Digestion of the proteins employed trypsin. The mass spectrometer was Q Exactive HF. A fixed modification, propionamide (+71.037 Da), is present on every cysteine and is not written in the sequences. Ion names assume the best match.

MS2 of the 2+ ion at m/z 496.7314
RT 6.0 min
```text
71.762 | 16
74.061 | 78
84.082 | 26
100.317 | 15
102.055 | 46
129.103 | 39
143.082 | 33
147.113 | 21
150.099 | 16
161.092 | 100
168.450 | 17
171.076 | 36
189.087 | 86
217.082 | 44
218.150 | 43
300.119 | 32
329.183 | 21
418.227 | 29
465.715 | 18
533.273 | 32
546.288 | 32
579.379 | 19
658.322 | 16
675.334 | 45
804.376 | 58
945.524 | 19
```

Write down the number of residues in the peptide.
9 amino acid residues.

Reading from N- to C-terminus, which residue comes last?
Lysine, written K.

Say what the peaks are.
a1 at 74.061, K-NH3 immonium at 84.082, E immonium at 102.055, y1-H2O at 129.103, y1 at 147.113, a2 at 161.092, b2-H2O at 171.076, b2 at 189.087, int(SE) at 217.082, y2 at 218.150, b3-H2O at 300.119, y3-H2O at 329.183, y4 at 418.227, y5 at 546.288, y6 at 675.334, y7 at 804.376

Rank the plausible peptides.
TSEEQAEAK (0.99)

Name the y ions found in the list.
y1, y2, y4, y5, y6 and y7.

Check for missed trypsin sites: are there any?
Zero.

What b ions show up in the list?
b2.

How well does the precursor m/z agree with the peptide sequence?
The deviation from the calculated m/z of 496.7302 is +2.4 ppm.